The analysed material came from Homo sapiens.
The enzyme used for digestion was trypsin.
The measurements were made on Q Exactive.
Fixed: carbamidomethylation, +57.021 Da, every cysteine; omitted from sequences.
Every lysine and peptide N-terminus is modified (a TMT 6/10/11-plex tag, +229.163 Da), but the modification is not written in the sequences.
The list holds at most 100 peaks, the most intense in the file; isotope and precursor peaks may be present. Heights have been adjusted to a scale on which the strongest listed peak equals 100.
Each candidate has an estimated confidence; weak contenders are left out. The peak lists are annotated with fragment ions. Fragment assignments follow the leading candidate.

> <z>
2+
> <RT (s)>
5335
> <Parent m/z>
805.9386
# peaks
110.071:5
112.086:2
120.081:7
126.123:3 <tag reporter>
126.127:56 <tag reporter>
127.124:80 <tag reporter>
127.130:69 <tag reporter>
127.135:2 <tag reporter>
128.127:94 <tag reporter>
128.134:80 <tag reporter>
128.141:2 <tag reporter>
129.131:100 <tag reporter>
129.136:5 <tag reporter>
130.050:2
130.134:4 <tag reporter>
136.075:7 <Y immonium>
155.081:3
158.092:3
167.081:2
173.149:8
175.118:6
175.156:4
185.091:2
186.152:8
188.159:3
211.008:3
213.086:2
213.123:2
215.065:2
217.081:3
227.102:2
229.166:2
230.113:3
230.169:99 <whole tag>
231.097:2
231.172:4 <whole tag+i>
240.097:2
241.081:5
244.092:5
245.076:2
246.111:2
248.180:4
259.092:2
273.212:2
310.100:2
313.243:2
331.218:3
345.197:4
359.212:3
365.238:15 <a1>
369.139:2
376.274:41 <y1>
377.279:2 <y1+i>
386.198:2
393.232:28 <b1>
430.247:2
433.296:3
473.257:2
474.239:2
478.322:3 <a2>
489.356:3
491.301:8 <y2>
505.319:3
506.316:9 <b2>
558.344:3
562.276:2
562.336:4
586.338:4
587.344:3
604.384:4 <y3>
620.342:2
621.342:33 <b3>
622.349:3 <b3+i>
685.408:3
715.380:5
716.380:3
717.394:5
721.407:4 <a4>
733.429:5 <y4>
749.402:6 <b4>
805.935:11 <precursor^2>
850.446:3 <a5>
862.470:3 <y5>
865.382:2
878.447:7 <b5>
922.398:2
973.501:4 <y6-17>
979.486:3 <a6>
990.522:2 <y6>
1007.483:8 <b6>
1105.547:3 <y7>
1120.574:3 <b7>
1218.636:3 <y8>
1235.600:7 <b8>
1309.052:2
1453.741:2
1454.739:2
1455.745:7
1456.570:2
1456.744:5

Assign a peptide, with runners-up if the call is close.
YIDQEELN(deam)K
Chance of being right: 99%

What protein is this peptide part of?
Heat shock protein HSP 90-alpha A2 (HSP90AA2P, Q14568), residues 283 to 291; the same sequence is also encoded elsewhere (other genes: 3).

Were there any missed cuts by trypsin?
No missed sites.

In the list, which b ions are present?
b1, b2, b3, b4, b5, b6, b7 and b8.

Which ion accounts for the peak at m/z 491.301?
m/z 491.301 is assigned as y2, that is, the last 2 residues (NK), charge 1+.